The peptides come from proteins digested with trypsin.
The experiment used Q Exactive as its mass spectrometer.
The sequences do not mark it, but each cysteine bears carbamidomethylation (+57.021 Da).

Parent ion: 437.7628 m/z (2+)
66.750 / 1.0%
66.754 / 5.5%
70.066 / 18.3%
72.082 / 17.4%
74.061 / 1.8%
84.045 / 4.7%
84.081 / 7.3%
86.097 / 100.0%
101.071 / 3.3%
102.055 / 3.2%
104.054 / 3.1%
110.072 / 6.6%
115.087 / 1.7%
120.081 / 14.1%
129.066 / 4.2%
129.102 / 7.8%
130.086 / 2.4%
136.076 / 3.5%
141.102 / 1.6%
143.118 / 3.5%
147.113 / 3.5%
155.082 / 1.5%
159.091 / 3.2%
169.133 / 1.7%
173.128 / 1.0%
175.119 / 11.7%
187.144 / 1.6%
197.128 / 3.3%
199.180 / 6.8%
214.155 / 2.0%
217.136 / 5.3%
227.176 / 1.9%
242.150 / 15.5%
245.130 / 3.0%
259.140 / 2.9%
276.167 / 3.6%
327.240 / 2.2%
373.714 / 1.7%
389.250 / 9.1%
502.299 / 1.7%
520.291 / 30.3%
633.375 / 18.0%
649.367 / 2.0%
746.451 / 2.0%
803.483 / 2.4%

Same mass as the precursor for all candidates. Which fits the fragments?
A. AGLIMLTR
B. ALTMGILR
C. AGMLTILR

A
The b and y ion matches total 8 for A, 2 for B and 4 for C.

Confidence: very high
Ion assignments: y1 = 175.119 | y2 = 276.167 | y3 = 389.250 | y4 = 520.291 | y5 = 633.375 | y7 = 803.483 | b2 = 129.066 | b3 = 242.150 | y2-NH3 = 259.140 | a2 = 101.071 | a3 = 214.155 | internal LI-CO = 199.180 | internal IM-CO = 217.136 | internal LI = 227.176 | internal IM = 245.130 | Imm-T = 74.061 | Imm-L/I = 86.097 | Imm-M = 104.054